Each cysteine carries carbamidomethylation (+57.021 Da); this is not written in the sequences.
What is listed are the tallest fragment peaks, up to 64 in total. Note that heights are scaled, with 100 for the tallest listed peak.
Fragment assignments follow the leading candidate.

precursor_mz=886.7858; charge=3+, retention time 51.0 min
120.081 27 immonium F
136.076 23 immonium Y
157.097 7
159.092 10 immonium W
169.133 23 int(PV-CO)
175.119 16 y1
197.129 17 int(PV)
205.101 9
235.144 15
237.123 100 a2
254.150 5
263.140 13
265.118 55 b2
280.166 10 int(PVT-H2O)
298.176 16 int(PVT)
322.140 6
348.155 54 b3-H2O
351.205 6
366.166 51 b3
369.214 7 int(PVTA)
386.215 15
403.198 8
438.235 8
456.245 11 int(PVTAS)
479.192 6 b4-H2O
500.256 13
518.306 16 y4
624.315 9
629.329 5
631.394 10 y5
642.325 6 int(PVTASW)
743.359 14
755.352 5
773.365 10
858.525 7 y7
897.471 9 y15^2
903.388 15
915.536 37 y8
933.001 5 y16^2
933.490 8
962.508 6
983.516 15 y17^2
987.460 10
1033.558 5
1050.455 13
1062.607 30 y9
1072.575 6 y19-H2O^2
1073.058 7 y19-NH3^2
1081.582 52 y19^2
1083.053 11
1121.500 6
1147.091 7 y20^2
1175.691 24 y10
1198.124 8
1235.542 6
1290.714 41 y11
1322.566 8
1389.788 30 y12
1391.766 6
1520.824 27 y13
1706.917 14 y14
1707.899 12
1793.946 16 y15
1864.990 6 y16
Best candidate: TYTMPVTASWMVDLFGNLLSQKR 99%
Chemical formula: C120H188N30O34S2; Calculated mass: 2657.3346 Da; Backbone bonds with an ion: 17 of 22; Neutral mass: 2657.336 Da; Order taken from the database: T1-Y2, P5-V6, N17-L18, S20-K22

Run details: Proteolysis: trypsin. The fragmentation method was HCD, and the measurements were made on Q Exactive HF.